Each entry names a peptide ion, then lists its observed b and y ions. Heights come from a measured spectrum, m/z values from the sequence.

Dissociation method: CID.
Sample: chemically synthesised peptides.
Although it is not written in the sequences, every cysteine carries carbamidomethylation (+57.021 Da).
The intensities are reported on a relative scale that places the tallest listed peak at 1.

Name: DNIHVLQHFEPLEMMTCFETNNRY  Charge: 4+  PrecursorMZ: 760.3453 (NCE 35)
334.162:0.01 y5++
338.182:0.03 y2
346.690:0.01 b6++
398.683:0.01 y6++
452.225:0.11 y3
472.217:0.06 y7++
479.249:0.01 b8++
480.220:0.01 b4
552.232:0.06 y8++
552.783:0.05 b9++
566.268:0.18 y4
568.612:0.04 b14+++
579.289:0.04 b5
602.756:0.05 y9++
612.292:0.10 b15+++
617.304:0.11 b10++
645.975:0.33 b16+++
665.831:0.02 b11++
667.316:0.30 y5
668.276:0.13 y10++
692.373:0.01 b6
699.318:0.06 b17+++
722.373:0.07 b12++
733.797:0.05 y11++
740.317:0.02 y17+++
748.341:0.05 b18+++
783.003:0.02 y18+++
786.894:0.36 b13++
791.355:0.16 b19+++
796.358:0.23 y6
798.318:0.03 y12++
820.431:0.03 b7
825.038:0.05 b20+++
852.414:0.68 b14++
853.720:0.20 y20+++
854.860:0.04 y13++
863.052:0.05 b21+++
899.407:0.01 y21+++
901.066:0.09 b22+++
903.386:0.04 y14++
917.934:0.50 b15++
937.101:0.02 y22+++
943.427:0.19 y7
953.100:1.00 b23+++
957.490:0.01 b8
967.908:0.02 y15++
968.458:0.26 b16++
1048.474:0.35 b17++
1103.458:0.06 y8
1104.558:0.04 b9
1122.008:0.13 b18++
1186.529:0.10 b19++
1204.505:0.02 y9
1233.601:0.03 b10

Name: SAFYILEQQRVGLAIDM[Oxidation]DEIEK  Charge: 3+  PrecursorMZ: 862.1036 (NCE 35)
276.155:0.05 y2
389.239:0.08 y3
390.676:0.08 y6++
448.189:0.03 y7++
469.208:0.11 b4
504.731:0.05 y8++
518.282:0.11 y4
540.250:0.11 y9++
582.292:0.16 b5
596.792:0.13 y10++
618.822:0.42 b10++
625.303:0.13 y11++
633.309:0.16 y5
668.356:0.34 b11++
674.837:0.21 y12++
695.376:0.24 b6
696.867:0.39 b12++
752.887:0.34 y13++
753.409:0.92 b13++
780.344:0.58 y6
788.928:0.95 b14++
816.917:0.45 y14++
824.419:0.24 b7
845.470:1.00 b15++
880.946:0.11 y15++
895.371:0.68 y7
902.983:0.11 b16++
945.467:0.55 y16++
952.477:0.16 b8
976.501:0.13 b17++
1002.009:0.37 y17++
1008.455:0.63 y8
1034.014:0.21 b18++
1058.551:0.29 y18++
1079.493:0.58 y9
1080.536:0.32 b9
1098.536:0.24 b19++
1140.083:0.24 y19++
1155.078:0.24 b20++
1192.577:0.29 y10
1213.617:0.18 y20++
1219.599:0.29 b21++
1236.637:0.16 b10
1249.136:0.05 y21++
1249.598:0.45 y11
1335.706:0.16 b11
1348.667:0.13 y12
1392.727:0.08 b12
1505.811:0.03 b13
1576.848:0.13 b14

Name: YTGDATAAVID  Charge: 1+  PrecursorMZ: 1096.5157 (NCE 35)
437.167:0.02 b4
488.271:0.02 y5
508.204:0.01 b5
589.319:0.03 y6
609.251:0.03 b6
660.356:0.05 y7
680.289:0.06 b7
751.326:0.17 b8
775.383:0.02 y8
832.405:1.00 y9
850.394:0.75 b9
963.478:0.64 b10